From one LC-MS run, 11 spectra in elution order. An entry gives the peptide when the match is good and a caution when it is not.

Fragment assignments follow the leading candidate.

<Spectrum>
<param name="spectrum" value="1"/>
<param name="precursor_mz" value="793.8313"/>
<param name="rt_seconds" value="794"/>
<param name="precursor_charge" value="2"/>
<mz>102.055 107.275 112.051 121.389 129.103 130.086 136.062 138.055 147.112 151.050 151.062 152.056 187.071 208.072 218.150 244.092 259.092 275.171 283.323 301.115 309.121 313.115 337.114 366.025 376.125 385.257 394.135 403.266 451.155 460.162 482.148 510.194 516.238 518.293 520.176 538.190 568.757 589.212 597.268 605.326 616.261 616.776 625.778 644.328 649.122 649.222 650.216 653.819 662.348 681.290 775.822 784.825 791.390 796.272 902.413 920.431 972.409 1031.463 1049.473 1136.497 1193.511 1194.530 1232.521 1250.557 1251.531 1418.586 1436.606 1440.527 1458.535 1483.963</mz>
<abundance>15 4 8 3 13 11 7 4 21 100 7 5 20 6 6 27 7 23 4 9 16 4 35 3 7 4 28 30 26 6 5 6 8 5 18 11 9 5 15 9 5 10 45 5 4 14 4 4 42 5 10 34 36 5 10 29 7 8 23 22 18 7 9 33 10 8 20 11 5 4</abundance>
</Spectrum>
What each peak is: none
First choice: unidentified
Observed mass: 1585.648 Da

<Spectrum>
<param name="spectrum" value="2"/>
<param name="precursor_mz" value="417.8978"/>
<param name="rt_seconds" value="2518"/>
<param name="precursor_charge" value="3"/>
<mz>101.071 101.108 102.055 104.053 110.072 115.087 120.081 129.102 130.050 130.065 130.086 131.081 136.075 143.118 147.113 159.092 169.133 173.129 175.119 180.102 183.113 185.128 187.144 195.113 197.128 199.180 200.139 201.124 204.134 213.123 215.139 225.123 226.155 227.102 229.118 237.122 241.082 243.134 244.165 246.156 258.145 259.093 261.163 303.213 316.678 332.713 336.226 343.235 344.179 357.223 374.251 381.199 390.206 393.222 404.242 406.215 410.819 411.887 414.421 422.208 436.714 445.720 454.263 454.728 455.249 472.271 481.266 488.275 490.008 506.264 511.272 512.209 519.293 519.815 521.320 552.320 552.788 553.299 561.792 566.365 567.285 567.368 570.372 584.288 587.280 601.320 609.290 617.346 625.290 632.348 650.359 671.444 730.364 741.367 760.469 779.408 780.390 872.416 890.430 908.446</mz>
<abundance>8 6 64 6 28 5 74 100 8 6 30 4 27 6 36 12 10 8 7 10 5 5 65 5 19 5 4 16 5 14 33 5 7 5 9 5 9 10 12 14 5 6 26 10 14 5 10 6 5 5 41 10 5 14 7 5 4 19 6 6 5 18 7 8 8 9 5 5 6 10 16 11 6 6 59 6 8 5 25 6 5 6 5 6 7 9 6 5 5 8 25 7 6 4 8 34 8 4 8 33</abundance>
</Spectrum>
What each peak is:
y1 +K: 147.113
y2 +R: 303.213
y3 +A: 374.251
y4 +F: 521.320
y4^2+: 261.163
y5 +E: 650.359
y6 +E: 779.408
y6^2+: 390.206
y7 +E: 908.446
y7^2+: 454.728
y8^2+ +L: 511.272
y9^2+ +T: 561.792
b3 +KTL: 343.235
b4 +E: 472.271
b5 +E: 601.320
b6 +E: 730.364
b9^2+ +FAR: 552.788
y1-H2O: 129.102
y1-NH3: 130.086
y3-NH3: 357.223
y5-H2O: 632.348
y5-H2O^2+: 316.678
y6-H2O^2+: 381.199
y7-H2O: 890.430
y7-H2O^2+: 445.720
b2-NH3: 213.123
b4-H2O: 454.263
b4-NH3: 455.249
b5-NH3: 584.288
a1: 101.108
parent-NH3^3+: 411.887
internal TL-CO: 187.144
internal TL-H2O: 197.128
internal TL: 215.139
internal LE-H2O: 225.123
internal EE-H2O: 241.082
internal LE: 243.134
internal EE: 259.093
internal TLE: 344.179
immonium E: 102.055
immonium F: 120.081
First choice: KTLEEEFARK selected as M+1 (99%)
Mods: none
Chemical formula: C55H91N15O18
Calculated mass: 1249.6667 Da
Matched intensity: 67%
Bonds covered: 9 of 9
Observed mass: 1250.672 Da (M+1 peak)

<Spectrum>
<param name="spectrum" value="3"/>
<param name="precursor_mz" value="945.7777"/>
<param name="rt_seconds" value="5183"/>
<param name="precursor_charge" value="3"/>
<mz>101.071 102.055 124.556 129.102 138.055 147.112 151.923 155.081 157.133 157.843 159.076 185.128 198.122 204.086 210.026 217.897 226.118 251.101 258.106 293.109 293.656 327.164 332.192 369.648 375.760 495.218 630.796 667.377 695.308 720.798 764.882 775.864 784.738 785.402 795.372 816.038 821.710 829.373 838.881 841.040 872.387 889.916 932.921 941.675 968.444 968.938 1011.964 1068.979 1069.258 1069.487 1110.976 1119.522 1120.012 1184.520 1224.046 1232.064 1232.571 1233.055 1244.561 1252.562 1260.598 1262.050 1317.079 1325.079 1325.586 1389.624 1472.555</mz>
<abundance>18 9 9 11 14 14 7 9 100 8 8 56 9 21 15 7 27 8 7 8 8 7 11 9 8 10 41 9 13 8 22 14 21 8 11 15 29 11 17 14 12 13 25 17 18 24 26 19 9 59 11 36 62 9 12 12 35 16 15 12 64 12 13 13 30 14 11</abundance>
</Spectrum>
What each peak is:
y1 +K: 147.112
y3 +NA: 332.192
y10: 1260.598
y10^2+: 630.796
y11 +E: 1389.624
y11^2+: 695.308
y13^2+ +SL: 795.372
y14^2+ +S: 838.881
y16^2+ +ST: 932.921
y17^2+ +A: 968.444
y18^2+ +S: 1011.964
y19^2+ +N: 1068.979
y20^2+ +T: 1119.522
y22^2+ +PQ: 1232.064
y24^2+ +EG: 1325.079
b2 +AI: 185.128
b13: 1244.561
y1-H2O: 129.102
y20-NH3^2+: 1110.976
a2: 157.133
internal GP: 155.081
internal SA: 159.076
internal PQ-CO: 198.122
internal PQ: 226.118
internal PQT: 327.164
immonium Q: 101.071
immonium E: 102.055
y17^2+ 13C: 968.938
y19^2+ 13C: 1069.487
y22^2+ 13C: 1232.571
y24^2+ 13C: 1325.586
First choice: AIEGPQTNSASTSSLEPC(+57.02)NQRSWNAK selected as M+2 (95%)
Mods: carbamidomethylation on C18
Chemical formula: C116H185N37O44S
Calculated mass: 2832.3097 Da
Matched intensity: 61%
Bonds covered: 13 of 25
Observed mass: 2834.311 Da (M+2 peak)

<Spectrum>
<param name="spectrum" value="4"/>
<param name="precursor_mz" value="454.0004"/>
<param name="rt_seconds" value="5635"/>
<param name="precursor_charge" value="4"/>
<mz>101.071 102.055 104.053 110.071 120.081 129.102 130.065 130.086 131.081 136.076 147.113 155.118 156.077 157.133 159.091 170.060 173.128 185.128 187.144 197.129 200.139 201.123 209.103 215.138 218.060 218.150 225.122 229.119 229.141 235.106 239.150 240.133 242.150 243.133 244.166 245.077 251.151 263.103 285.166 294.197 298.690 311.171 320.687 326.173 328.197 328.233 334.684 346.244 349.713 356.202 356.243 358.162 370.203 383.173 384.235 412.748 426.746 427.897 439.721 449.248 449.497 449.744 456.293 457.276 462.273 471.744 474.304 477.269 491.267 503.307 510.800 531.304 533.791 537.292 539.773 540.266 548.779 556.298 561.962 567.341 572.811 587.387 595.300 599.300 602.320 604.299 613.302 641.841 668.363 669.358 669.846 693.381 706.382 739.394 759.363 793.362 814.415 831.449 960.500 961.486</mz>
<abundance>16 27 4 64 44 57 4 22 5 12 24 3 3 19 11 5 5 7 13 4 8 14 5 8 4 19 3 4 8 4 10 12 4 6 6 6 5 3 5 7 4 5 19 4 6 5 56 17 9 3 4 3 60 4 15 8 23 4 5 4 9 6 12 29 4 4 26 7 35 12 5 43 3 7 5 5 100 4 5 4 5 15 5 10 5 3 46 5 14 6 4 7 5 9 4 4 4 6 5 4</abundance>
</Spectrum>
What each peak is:
y1 +K: 147.113
y2 +A: 218.150
y3 +K: 346.244
y4 +Q: 474.304
y5 +L: 587.387
y5^2+: 294.197
y7 +DE: 831.449
y8 +E: 960.500
y9^2+ +L: 537.292
y10^2+ +A: 572.811
y11^3+ +H: 427.897
b2 +RQ: 285.166
b3 +V: 384.235
b4 +F: 531.304
b5 +H: 668.363
b5^2+: 334.684
b6 +A: 739.394
b6^2+: 370.203
b7^2+ +L: 426.746
b8^2+ +E: 491.267
b9^2+ +D: 548.779
b10^2+ +E: 613.302
b11^2+ +L: 669.846
y1-H2O: 129.102
y1-NH3: 130.086
y2-H2O: 200.139
y2-NH3: 201.123
y3-H2O: 328.233
y4-H2O: 456.293
y4-NH3: 457.276
y4-NH3^2+: 229.141
y6-H2O^2+: 349.713
y8-H2O^2+: 471.744
b5-NH3^2+: 326.173
b9-H2O^2+: 539.773
b9-NH3^2+: 540.266
b10-H2O^2+: 604.299
a3: 356.243
a4: 503.307
parent-H2O^4+: 449.248
parent-NH3^4+: 449.497
internal AL-CO: 157.133
internal AL: 185.128
internal HA: 209.103
internal LE-CO: 215.138
internal LE-H2O: 225.122
internal LQ: 242.150
internal LE: 243.133
internal ED: 245.077
internal QKA: 328.197
internal LED: 358.162
immonium Q: 101.071
immonium E: 102.055
immonium H: 110.071
immonium F: 120.081
parent-NH3^4+ 13C: 449.744
First choice: RQVFHALEDELQKAK selected as M+1 (99%)
Mods: none
Chemical formula: C80H130N24O24
Calculated mass: 1810.9690 Da
Matched intensity: 80%
Bonds covered: 13 of 14
Observed mass: 1811.972 Da (M+1 peak)

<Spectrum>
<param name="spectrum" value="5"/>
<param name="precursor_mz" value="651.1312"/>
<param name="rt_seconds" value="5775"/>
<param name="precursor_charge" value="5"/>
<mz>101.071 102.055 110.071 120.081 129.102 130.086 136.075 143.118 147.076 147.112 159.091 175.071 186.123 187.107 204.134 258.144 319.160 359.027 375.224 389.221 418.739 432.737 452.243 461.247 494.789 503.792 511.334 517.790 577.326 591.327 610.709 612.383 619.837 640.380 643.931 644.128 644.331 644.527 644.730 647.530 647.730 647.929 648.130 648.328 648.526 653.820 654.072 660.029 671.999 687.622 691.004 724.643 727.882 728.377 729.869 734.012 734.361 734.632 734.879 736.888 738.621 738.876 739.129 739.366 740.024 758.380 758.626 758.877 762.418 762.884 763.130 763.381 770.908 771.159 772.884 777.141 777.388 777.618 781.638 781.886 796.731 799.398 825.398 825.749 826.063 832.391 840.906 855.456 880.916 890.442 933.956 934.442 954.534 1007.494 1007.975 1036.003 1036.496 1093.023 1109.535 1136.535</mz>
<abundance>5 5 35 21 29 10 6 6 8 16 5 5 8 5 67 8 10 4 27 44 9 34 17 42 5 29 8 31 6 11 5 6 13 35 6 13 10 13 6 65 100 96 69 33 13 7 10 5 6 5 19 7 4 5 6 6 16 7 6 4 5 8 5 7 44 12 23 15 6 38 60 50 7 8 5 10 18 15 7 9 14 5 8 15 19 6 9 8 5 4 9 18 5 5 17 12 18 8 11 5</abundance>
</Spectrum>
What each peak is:
y1 +K: 147.112
y2 +G: 204.134
y3 +N(+0.98): 319.160
y15^2+: 840.906
y16^2+ +V: 890.442
y17^2+ +S: 933.956
y18^2+ +F: 1007.494
y18^3+: 671.999
y19^2+ +G: 1036.003
y19^3+: 691.004
y20^2+ +F: 1109.535
y20^3+: 740.024
y22^3+ +GI: 796.731
y23^3+ +S: 825.749
b4: 511.334
b5 +E: 640.380
b6^2+ +H: 389.221
b7^2+ +S: 432.737
b8^2+ +G: 461.247
b9^2+ +I: 517.790
b10^2+ +F: 591.327
b11^2+ +G: 619.837
b13^2+ +FS: 736.888
y1-H2O: 129.102
y1-NH3: 130.086
y2-H2O: 186.123
y2-NH3: 187.107
y15-NH3^2+: 832.391
b8-H2O^2+: 452.243
b13-H2O^2+: 727.882
b13-NH3^2+: 728.377
a5: 612.383
parent-H2O^5+: 647.530
parent-NH3^5+: 647.730
internal SGI: 258.144
immonium Q: 101.071
immonium E: 102.055
immonium H: 110.071
immonium F: 120.081
parent-NH3^5+ 13C: 647.929
parent-NH3^5+ 13C2: 648.130
parent-NH3^5+ 13C3: 648.328
y19^2+ 13C: 1036.496
First choice: RLLQEHSGIFGFSVSHTTRNPRPGEEN(+0.98)GK (98%)
Mods: deamidation on N27
Chemical formula: C140H219N45O45
Calculated mass: 3250.6232 Da
Mass error: -1.1 ppm
Matched intensity: 61%
Bonds covered: 14 of 28
Observed mass: 3250.620 Da

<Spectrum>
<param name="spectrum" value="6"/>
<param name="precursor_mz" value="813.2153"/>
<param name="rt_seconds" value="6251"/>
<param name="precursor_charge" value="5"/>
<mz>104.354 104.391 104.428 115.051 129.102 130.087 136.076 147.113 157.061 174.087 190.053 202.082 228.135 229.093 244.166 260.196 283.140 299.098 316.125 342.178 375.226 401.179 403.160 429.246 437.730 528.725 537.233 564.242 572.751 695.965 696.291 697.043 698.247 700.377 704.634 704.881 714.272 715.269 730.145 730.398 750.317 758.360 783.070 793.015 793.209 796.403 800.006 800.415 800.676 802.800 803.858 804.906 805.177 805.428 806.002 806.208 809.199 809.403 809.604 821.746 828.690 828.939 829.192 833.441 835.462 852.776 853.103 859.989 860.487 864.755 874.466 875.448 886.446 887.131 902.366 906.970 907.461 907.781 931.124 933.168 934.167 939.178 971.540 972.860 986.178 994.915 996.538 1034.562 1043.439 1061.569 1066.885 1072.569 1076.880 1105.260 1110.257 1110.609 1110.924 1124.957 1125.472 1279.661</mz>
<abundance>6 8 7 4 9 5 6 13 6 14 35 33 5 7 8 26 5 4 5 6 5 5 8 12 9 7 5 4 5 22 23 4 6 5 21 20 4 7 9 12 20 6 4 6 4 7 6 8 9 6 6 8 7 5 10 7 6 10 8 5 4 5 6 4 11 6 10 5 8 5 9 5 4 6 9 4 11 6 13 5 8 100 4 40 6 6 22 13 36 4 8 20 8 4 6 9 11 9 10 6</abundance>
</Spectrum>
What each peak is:
y1 +K: 147.113
y2 +L: 260.196
y3 +D: 375.226
y8: 874.466
y8^2+: 437.730
y16^2+: 859.989
y20^2+: 1061.569
y26^3+: 939.178
y27^3+ +T: 972.860
y28^3+ +A: 996.538
y29^3+ +N: 1034.562
y30^3+ +N: 1072.569
y31^3+ +L: 1110.257
b2 +NS: 202.082
b3 +N: 316.125
b4 +S: 403.160
y1-H2O: 129.102
y1-NH3: 130.087
b3-NH3: 299.098
b8-H2O: 714.272
b8-NH3: 715.269
a2: 174.087
parent-H2O^5+: 809.199
parent-NH3^5+: 809.403
internal LNN: 342.178
internal NNAT: 401.179
parent-NH3^5+ 13C: 809.604
y16^2+ 13C: 860.487
First choice: NSNSGNSALNNATPNTPRQNTSTPVRKPGPLPSSLDDLK selected as M+2 (80%) / none of these (20%)
Observed mass: 4061.040 Da (M+2 peak)

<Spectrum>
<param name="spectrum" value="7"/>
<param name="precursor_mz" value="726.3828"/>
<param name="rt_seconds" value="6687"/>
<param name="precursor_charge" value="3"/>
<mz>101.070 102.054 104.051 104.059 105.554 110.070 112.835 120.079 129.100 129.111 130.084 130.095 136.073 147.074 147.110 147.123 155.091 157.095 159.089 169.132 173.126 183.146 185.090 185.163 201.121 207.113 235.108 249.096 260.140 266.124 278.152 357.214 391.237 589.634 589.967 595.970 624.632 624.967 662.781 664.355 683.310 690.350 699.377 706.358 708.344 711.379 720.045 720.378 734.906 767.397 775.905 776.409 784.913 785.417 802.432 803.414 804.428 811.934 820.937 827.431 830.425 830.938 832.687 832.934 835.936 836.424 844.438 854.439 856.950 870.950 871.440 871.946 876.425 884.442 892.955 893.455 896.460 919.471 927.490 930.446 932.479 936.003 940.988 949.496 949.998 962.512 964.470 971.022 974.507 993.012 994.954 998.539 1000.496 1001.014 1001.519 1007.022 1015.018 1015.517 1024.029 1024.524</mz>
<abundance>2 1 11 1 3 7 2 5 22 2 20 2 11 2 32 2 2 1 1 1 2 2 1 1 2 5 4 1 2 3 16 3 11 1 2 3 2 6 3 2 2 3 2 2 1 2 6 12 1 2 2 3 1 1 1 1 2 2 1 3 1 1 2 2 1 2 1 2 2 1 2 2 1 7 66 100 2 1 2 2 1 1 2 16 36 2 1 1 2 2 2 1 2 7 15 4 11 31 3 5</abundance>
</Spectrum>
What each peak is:
y1 +K: 147.110
y2 +M: 278.152
y3 +L: 391.237
y9: 964.470
y17^2+: 971.022
b2 +YA: 235.108
b14^2+: 784.913
b16^2+ +TD: 892.955
b17^2+ +L: 949.496
b18^2+ +M: 1015.018
y1-NH3: 130.084
y2-H2O: 260.140
y6-H2O: 690.350
y14-NH3^2+: 811.934
y17-NH3^2+: 962.512
b14-H2O^2+: 775.905
b14-NH3^2+: 776.409
b16-NH3^2+: 884.442
b17-NH3^2+: 940.988
a2: 207.113
parent-NH3^3+: 720.045
immonium E: 102.054
immonium M: 104.051
immonium H: 110.070
immonium Y: 136.073
parent-NH3^3+ 13C: 720.378
b14^2+ 13C: 785.417
b16^2+ 13C: 893.455
b17^2+ 13C: 949.998
b18^2+ 13C: 1015.517
First choice: YATAEIRRHLANATTDLMK selected as M+2 (75%) / none of these (25%)
Observed mass: 2176.127 Da (M+2 peak)

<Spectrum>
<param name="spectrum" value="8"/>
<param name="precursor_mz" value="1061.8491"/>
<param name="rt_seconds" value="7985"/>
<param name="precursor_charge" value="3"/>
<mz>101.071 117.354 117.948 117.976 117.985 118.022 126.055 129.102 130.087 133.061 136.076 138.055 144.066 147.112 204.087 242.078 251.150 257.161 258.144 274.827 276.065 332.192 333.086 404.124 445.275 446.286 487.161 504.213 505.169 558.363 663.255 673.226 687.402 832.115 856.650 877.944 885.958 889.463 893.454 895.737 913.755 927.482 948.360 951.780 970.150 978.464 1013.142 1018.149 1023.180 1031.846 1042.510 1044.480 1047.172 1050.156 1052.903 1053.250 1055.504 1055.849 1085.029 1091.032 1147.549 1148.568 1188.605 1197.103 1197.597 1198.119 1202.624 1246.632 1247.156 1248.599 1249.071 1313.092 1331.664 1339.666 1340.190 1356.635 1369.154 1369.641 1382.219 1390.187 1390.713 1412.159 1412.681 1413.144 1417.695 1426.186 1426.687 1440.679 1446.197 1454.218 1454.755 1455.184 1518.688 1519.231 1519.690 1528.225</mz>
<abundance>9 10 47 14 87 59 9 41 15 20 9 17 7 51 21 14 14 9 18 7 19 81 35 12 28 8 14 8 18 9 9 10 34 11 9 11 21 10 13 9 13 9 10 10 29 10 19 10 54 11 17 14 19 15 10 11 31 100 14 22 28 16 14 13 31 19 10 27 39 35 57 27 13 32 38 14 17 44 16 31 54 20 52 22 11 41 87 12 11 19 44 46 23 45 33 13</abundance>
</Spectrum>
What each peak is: none
First choice: unassigned
Observed mass: 3182.525 Da

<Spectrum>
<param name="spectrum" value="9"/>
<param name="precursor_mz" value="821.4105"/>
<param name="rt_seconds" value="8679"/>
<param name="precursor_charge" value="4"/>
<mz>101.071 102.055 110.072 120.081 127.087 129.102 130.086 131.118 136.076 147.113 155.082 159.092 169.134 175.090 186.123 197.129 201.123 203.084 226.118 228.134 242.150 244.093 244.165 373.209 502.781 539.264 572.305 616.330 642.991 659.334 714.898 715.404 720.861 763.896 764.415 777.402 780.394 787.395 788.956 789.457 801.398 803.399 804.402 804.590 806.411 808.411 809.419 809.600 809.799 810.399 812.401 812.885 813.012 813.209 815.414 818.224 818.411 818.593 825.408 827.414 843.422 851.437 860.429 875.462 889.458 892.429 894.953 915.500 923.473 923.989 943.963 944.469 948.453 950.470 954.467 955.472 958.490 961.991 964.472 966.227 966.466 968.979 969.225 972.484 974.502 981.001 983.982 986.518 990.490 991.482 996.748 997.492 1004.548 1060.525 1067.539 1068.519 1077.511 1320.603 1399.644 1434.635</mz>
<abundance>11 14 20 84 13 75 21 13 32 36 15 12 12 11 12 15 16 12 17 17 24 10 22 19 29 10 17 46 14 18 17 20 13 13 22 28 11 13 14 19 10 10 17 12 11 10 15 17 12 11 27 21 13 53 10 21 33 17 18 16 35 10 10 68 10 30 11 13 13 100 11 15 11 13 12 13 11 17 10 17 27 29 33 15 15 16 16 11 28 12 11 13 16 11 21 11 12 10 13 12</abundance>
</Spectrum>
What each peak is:
y1 +K: 147.113
y3 +PE: 373.209
y9: 1004.548
y9^2+: 502.781
y13^2+: 720.861
y14^2+ +L: 777.402
y16^2+ +PV: 875.462
y17^2+ +P: 923.989
y17^3+: 616.330
y18^2+ +N: 981.001
b5: 572.305
b6 +S: 659.334
b8 +PS: 843.422
b9 +F: 990.490
b10 +S: 1077.511
b10^2+: 539.264
b13 +AGD: 1320.603
b14 +N: 1434.635
y1-H2O: 129.102
y1-NH3: 130.086
y15-NH3^2+: 818.411
b2-NH3: 226.118
b8-H2O: 825.408
b9-H2O: 972.484
internal AGD: 244.093
immonium E: 102.055
immonium F: 120.081
First choice: KNVTESPSFSAGDNPPVLFSSDFRISGAPEK selected as M+2 (90%)
Mods: none
Chemical formula: C145H222N38O49
Calculated mass: 3279.6048 Da
Matched intensity: 41%
Bonds covered: 13 of 30
Observed mass: 3281.613 Da (M+2 peak)

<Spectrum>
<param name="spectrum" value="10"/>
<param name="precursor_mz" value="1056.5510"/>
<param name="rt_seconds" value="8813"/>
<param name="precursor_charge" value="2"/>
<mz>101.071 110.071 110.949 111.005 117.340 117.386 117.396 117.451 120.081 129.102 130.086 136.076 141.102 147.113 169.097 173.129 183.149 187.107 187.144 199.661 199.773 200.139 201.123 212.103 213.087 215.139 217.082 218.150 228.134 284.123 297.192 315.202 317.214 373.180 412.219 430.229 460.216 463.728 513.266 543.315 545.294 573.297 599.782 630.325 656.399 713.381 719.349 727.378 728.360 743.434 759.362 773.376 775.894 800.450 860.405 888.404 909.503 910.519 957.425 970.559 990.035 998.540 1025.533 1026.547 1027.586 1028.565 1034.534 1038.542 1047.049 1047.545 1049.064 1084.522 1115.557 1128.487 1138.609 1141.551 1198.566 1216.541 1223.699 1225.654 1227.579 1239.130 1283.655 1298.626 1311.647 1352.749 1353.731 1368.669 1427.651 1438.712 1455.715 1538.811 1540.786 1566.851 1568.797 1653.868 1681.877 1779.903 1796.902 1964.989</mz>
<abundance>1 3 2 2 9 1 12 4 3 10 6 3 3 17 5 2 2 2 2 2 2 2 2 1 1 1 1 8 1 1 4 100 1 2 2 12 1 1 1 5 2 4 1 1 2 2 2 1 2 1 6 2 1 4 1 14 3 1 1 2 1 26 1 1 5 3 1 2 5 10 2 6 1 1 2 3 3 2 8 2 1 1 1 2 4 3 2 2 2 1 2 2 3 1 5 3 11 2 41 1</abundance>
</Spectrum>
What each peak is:
y1 +K: 147.113
y2 +A: 218.150
y3 +P: 315.202
y4 +D: 430.229
y5 +L: 543.315
y6 +L: 656.399
y7 +S: 743.434
y8 +G: 800.450
y10 +GL: 970.559
y11 +G: 1027.586
y13 +PV: 1223.699
y14 +E: 1352.749
y16 +GE: 1538.811
y20^2+: 998.540
b2 +DT: 217.082
b3 +R: 373.180
b4 +S: 460.216
b5 +L: 573.297
b6 +G: 630.325
b7 +E: 759.362
b8 +E: 888.404
b10 +PV: 1084.522
b11 +G: 1141.551
b12 +G: 1198.566
b12^2+: 599.782
b13 +L: 1311.647
b14 +G: 1368.669
b15 +S: 1455.715
b15^2+: 728.360
b16 +L: 1568.797
b17 +L: 1681.877
b18 +D: 1796.902
b20 +PA: 1964.989
y1-H2O: 129.102
y1-NH3: 130.086
y2-H2O: 200.139
y2-NH3: 201.123
y3-H2O: 297.192
y4-H2O: 412.219
y20-NH3^2+: 990.035
b15-H2O^2+: 719.349
b16-H2O^2+: 775.894
b18-NH3: 1779.903
a8: 860.405
a13: 1283.655
a16: 1540.786
parent-H2O^2+: 1047.049
parent-NH3^2+: 1047.545
internal PA-CO: 141.102
internal PA: 169.097
internal DP: 213.087
internal GGL: 228.134
internal DPA: 284.123
First choice: DTRSLGEEPVGGLGSLLDPAK selected as M+1 (99%)
Mods: none
Chemical formula: C90H151N25O33
Calculated mass: 2110.0906 Da
Matched intensity: 79%
Bonds covered: 19 of 20
Observed mass: 2111.087 Da (M+1 peak)

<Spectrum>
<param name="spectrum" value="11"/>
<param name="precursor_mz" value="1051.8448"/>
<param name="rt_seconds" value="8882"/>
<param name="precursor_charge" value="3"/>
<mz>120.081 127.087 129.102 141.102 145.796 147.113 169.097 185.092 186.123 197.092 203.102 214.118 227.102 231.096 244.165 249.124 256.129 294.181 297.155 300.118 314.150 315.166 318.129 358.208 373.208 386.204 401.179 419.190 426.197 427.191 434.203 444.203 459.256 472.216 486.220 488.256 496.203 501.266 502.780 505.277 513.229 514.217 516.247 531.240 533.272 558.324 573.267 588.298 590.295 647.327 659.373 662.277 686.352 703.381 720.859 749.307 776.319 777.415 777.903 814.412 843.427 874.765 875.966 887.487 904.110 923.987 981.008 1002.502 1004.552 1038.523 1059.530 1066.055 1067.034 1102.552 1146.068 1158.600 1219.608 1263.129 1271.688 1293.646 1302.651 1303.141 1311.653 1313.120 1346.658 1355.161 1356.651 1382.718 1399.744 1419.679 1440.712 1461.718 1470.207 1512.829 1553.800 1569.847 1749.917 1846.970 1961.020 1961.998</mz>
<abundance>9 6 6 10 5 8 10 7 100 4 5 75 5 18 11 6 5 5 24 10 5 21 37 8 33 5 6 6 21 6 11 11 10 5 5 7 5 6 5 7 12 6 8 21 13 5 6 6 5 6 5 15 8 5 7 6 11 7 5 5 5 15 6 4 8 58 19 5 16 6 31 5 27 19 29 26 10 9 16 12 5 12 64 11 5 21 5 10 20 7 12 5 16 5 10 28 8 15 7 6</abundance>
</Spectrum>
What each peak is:
y1 +K: 147.113
y3 +PE: 373.208
y5 +GA: 501.266
y6 +S: 588.298
y9 +FRI: 1004.552
y9^2+: 502.780
y12 +SSD: 1293.646
y12^2+: 647.327
y13 +F: 1440.712
y13^2+: 720.859
y14 +L: 1553.800
y16 +PV: 1749.917
y17 +P: 1846.970
y17^2+: 923.987
y18 +N: 1961.020
y18^2+: 981.008
y19^2+ +D: 1038.523
y20^2+ +G: 1067.034
y21^2+ +A: 1102.552
y22^2+ +S: 1146.068
y23^2+ +F: 1219.608
y24^2+ +S: 1263.129
y25^2+ +P: 1311.653
y27^2+ +ES: 1419.679
y28^2+ +T: 1470.207
b2 +NV: 214.118
b3 +T: 315.166
b5 +ES: 531.240
y1-H2O: 129.102
y25-H2O^2+: 1302.651
y25-NH3^2+: 1303.141
y26-NH3^2+: 1346.658
b2-NH3: 197.092
b3-H2O: 297.155
b4-H2O: 426.197
b5-H2O: 513.229
b5-NH3: 514.217
a2: 186.123
internal AP-CO: 141.102
internal AP: 169.097
internal SP: 185.092
internal TE-CO: 203.102
internal PE: 227.102
internal TE: 231.096
internal PPV: 294.181
internal TES-H2O: 300.118
internal TES: 318.129
internal SPSF: 419.190
immonium F: 120.081
First choice: NVTESPSFSAGDNPPVLFSSDFRISGAPEK selected as M+1 (99%)
Mods: none
Chemical formula: C139H210N36O48
Calculated mass: 3151.5098 Da
Matched intensity: 65%
Bonds covered: 20 of 29
Observed mass: 3152.513 Da (M+1 peak)

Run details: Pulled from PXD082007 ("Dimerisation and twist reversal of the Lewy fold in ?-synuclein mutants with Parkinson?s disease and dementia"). Sample origin: Homo sapiens. Digest: trypsin. Precursors were fragmented using HCD.